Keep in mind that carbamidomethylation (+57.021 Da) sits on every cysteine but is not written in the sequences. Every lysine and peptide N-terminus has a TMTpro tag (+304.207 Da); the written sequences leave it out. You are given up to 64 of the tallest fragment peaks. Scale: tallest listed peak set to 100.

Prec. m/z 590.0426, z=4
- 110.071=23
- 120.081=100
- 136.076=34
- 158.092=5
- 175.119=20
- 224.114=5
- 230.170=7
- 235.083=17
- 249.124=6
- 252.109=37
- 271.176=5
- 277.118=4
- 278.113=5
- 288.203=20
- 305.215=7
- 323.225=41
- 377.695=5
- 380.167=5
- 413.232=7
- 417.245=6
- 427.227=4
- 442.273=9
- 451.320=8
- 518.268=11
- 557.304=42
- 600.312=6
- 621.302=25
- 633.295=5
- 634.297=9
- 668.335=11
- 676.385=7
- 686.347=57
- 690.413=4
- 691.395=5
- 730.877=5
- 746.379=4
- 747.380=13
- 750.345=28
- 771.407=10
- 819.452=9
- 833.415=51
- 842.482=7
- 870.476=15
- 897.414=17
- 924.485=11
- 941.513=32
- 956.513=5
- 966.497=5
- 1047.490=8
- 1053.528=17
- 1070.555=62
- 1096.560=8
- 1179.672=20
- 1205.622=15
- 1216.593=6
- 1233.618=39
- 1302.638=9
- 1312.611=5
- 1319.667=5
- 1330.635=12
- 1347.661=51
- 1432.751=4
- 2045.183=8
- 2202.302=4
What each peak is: 110.071: imm. H, 120.081: imm. F, 136.076: imm. Y, 158.092: y1-NH3, 175.119: y1, 249.124: int FE-CO, 271.176: y2-NH3, 277.118: int FE, 278.113: int YN, 288.203: y2, 305.215: cleaved tag, 377.695: b4-NH3 2+, 417.245: y3, 427.227: b5-NH3 2+, 557.304: y5-CH4SO, 621.302: y5, 686.347: y6-CH4SO, 730.877: b10 2+, 750.345: y6, 771.407: b4, 833.415: y7-CH4SO, 842.482: a5, 870.476: b5, 897.414: y7, 924.485: b6-NH3, 941.513: b6, 1053.528: b7-NH3, 1070.555: b7, 1205.622: a8, 1216.593: b8-NH3, 1233.618: b8, 1319.667: a9, 1330.635: b9-NH3, 1347.661: b9
Leading candidate: NHQSVAEYNIFEGM[Oxidation]ELR
Confidence: 99%
Competing matches: nothing close
Modified residues: oxidation on M14
Calculated mass: 2356.1442 Da
Precursor mass error: -1.2 ppm
Share of listed intensity explained: 72%
Bonds covered: 12 of 16
From protein: Dihydropyrimidinase-related protein 3 (Dpysl3, Q62952)
Location: 424-440
Measured neutral mass: 2356.141 Da
Order not fixed by the main ion series: N1-S4, G13-M14

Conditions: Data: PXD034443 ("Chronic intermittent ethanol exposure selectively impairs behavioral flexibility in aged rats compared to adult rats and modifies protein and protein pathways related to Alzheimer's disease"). Source species: Rattus norvegicus. Sample details: material: hippocampus; time: young adult (8 weeks old at start); tmt mix: ethanol gavage and water gavage rats; fraction: 18. The proteins underwent trypsin digestion. The instrument used was Q Exactive HF.